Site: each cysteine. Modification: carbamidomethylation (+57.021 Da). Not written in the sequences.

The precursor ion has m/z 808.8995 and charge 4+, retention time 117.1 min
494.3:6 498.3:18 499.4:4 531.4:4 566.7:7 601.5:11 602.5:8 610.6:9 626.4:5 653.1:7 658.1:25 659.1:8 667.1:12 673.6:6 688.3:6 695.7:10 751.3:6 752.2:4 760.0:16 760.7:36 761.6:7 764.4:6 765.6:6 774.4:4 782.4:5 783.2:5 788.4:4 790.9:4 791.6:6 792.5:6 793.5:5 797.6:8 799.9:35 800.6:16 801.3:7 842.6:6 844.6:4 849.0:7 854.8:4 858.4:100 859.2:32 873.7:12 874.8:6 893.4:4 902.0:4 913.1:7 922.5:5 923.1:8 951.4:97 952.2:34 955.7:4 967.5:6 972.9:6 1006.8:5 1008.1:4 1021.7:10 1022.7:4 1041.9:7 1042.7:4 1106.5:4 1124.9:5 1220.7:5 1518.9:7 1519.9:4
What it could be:
#1 ANQAIQM(ox)ACQSLGEPGCTQAQVLSAATIVAK (confidence 90%)
Modifications: oxidation on M7; Molecular formula: C133H226N40O47S3; Calculated mass: 3231.5686 Da; Precursor mass error: +0.1 ppm; Share of listed intensity explained: 52%; Bond coverage: 12 of 30; From protein: Talin-1 (TLN1, Q9Y490); Position in protein: 1470-1500
Peak labels:
494.3 6 n/a
498.3 18 b5
499.4 4 b5 13C
531.4 4 y5
566.7 7 n/a
601.5 11 n/a
602.5 8 n/a
610.6 9 b11²⁺
626.4 5 b6
653.1 7 n/a
658.1 25 n/a
659.1 8 n/a
667.1 12 b12²⁺
673.6 6 y7
688.3 6 n/a
695.7 10 b13²⁺
751.3 6 n/a
752.2 4 n/a
760.0 16 b14²⁺
760.7 36 y8
761.6 7 y8 13C
764.4 6 n/a
765.6 6 n/a
774.4 4 n/a
782.4 5 n/a
783.2 5 n/a
788.4 4 n/a
790.9 4 n/a
791.6 6 n/a
792.5 6 n/a
793.5 5 n/a
797.6 8 n/a
799.9 35 n/a
800.6 16 y16-H2O²⁺
801.3 7 n/a
842.6 6 n/a
844.6 4 b8
849.0 7 n/a
854.8 4 n/a
858.4 100 y17²⁺
859.2 32 n/a
873.7 12 y9
874.8 6 y9 13C
893.4 4 n/a
902.0 4 n/a
913.1 7 n/a
922.5 5 n/a
923.1 8 n/a
951.4 97 y19²⁺
952.2 34 n/a
955.7 4 y10-NH3
967.5 6 n/a
972.9 6 y10
1006.8 5 n/a
1008.1 4 n/a
1021.7 10 n/a
1022.7 4 n/a
1041.9 7 n/a
1042.7 4 n/a
1106.5 4 n/a
1124.9 5 n/a
1220.7 5 n/a
1518.9 7 b14
1519.9 4 b14 13C

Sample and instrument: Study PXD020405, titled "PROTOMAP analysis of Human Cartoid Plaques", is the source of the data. Taxon: Homo sapiens. Sample details: material: carotid atherosclerotic plaque tissue; clinical group: carotid atherosclerosis; method: SDS-PAGE in-gel tryptic digest, label-free LC-MS/MS; fraction: gel band 2. Digestion: trypsin. Method used for fragmentation: CID. Low-resolution MS/MS; allow 0.5 m/z on fragment masses.